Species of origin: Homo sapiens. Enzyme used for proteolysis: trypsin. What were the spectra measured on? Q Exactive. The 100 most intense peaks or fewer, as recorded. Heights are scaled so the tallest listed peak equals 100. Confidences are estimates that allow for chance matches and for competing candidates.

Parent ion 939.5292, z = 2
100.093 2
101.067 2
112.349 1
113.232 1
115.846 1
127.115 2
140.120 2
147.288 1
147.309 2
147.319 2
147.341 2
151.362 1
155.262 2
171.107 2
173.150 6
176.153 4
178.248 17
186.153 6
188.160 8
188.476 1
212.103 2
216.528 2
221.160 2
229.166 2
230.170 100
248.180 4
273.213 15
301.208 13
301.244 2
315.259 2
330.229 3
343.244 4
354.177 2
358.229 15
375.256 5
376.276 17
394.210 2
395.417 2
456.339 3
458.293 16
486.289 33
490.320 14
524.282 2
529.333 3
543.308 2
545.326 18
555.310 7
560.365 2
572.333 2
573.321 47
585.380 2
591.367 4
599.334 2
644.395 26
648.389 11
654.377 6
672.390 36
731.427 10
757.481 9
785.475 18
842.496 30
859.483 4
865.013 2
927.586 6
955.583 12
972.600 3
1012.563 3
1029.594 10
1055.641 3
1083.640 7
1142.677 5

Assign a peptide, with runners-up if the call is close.
(tmt)-AGQSVIGLQM(ox)GTNK(tmt)
Confidence in the match: 99%

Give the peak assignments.
mz,ion
230.170,whole tag
573.321,b4
672.390,b5
486.289,b3
842.496,b7
644.395,a5
785.475,b6
545.326,a4
376.276,y1
458.293,a3
273.213,a1
358.229,b2
490.320,y2
301.208,b1
955.583,b8
648.389,y4
1029.594,y8-CH4SO
731.427,y5-CH4SO
757.481,a6
555.310,b4-H2O
1083.640,b9
654.377,b5-H2O
927.586,a8
1142.677,y9-CH4SO
591.367,y3
859.483,y6-CH4SO
1055.641,a9